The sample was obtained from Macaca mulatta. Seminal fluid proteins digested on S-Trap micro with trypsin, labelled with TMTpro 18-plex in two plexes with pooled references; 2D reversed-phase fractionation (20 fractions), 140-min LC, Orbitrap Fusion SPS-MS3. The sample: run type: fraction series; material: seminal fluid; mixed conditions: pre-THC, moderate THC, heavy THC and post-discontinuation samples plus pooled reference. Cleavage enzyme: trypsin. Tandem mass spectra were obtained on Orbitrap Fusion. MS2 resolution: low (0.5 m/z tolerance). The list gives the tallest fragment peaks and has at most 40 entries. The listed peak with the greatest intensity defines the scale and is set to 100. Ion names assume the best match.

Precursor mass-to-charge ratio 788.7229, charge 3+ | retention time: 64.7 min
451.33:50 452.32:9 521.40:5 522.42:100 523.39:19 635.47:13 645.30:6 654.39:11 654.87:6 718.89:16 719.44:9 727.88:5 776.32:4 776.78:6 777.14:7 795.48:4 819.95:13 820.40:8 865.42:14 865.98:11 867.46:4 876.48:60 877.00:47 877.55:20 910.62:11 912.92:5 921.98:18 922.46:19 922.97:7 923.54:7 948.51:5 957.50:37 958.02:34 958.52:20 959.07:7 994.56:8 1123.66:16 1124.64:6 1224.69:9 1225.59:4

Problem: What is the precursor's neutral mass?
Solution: 2363.147 Da, where the mass equals 3 times (m/z − 1.00728).

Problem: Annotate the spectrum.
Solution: y1 451.33, y1+i 452.32, y2 522.42, y2+i 523.39, y3 635.47, b9-H2O²⁺ 654.39, b10-H2O²⁺ 718.89, b10²⁺ 727.88, b11-H2O²⁺ 776.32, y4 795.48, b12²⁺ 865.42, y5 910.62, b13-H2O²⁺ 912.92, b13²⁺ 921.98, b14-H2O²⁺ 948.51, b14²⁺ 957.50, b6 994.56, b7 1123.66, b7+i 1124.64, b8 1224.69, b8+i 1225.59

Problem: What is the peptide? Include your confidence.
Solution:
1. [TMTpro]-IEC[Carbamidomethyl]ESAETTEDC[Carbamidomethyl]IAK[TMTpro] (confidence 99%)

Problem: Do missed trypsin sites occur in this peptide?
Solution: No missed cleavages.